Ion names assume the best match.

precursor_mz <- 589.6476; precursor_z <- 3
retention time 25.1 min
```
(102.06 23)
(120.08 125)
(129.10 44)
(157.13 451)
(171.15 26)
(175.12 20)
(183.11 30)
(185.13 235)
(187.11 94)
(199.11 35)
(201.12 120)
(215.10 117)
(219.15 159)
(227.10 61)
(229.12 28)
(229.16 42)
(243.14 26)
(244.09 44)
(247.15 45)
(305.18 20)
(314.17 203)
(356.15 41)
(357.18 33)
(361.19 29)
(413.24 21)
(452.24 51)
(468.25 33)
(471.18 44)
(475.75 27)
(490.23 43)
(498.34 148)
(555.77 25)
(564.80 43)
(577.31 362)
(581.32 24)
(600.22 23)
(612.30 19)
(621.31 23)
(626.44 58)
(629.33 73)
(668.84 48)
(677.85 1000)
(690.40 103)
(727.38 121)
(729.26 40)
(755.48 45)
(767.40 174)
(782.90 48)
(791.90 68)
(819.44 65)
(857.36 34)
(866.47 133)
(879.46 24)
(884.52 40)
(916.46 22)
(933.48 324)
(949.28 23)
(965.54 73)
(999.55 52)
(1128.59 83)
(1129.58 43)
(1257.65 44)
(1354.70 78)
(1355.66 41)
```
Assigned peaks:
677.85: y11^2+
157.13: a2
185.13: b2
314.17: b3
498.34: y4
727.38: y12^2+
201.12: int EV-CO
1128.59: y9
1354.70: y11
629.33: y10^2+
791.90: y13^2+
227.10: int PE
626.44: y5
999.55: y8
668.84: y11-H2O^2+
782.90: y13-H2O^2+
755.48: y6
471.18: int PEED
564.80: y9^2+
729.26: int PEEDEE
884.52: y7
199.11: int PE-CO
229.12: int EV
243.14: int IE
600.22: int PEEDE
102.06: immonium E
413.24: b4
Top hit: AIEVPEEDEEKPRIL
Estimated probability: 99%
PTMs: none
Share of listed intensity explained: 55%
Cleavages seen: 10 of 14
From protein: Putative adenylylsulfate reductase-associated electron transfer protein QmoB (SAMN02745219_03060, A0A1M6L585)
Precursor neutral mass: 1765.921 Da

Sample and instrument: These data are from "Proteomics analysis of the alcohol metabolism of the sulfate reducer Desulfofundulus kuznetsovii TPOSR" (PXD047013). Taxon: Desulfofundulus sp. TPOSR. The study asks which enzymes a newly isolated thermophilic sulfate reducer uses to oxidise methanol, since its methyl transferase operon is incomplete. Cells were grown with sulfate and methanol, ethanol or lactate as electron donor, in medium with or without cobalt and vitamin B12, and whole-cell proteomes were compared by label-free quantification. Recorded for this sample: strain: TPOSR (DSM 110707); genome: GCF_011393055.1; material: cells; time: mid-exponential phase. The proteins were cleaved with trypsin. Instrument: Orbitrap Exploris 480; fragmentation: HCD.